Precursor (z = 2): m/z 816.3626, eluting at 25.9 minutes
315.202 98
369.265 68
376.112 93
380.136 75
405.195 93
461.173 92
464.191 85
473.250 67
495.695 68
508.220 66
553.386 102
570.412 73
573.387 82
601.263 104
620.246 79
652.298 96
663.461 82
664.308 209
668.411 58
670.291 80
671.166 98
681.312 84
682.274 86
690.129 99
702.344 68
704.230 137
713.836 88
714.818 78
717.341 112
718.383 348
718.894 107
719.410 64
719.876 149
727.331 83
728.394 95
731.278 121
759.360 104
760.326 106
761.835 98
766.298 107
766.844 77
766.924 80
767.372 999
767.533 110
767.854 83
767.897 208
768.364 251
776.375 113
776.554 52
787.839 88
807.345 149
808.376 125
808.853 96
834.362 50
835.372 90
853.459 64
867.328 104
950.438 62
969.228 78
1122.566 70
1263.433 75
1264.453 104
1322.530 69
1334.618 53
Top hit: RVIAIDS[Phospho]DAES[Phospho]PAK
Conf.: highly likely
Modifications: phosphorylation on S7 and phosphorylation on S11
Monoisotopic mass: 1630.7005 Da
Precursor mass error: +6.2 ppm
Protein match: Retinoblastoma-like protein 1 (RBL1, P28749)
Taxon: Homo sapiens
Residues whose order the peaks leave open: R1-I3, A4-I5, S7-D8, A9-S11, P12-K14
Fragment assignments: 315.202 [y3], 369.265 [b3], 464.191 [y4-H2O], 553.386 [b5], 668.411 [b6], 682.274 [y6], 767.372 [p-H3PO4 2+], 807.345 [p-H2O 2+], 950.438 [b8], 1263.433 [y11]

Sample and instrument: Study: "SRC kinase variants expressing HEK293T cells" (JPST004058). The sample material stems from Homo sapiens. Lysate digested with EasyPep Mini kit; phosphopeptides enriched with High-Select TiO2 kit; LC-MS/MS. Sample conditions: strain: HEK293T; material: cell lysate; extract: TiO2 phosphopeptide enrichment; genotype: GFP only (control). The protein sample was treated with trypsin for digestion.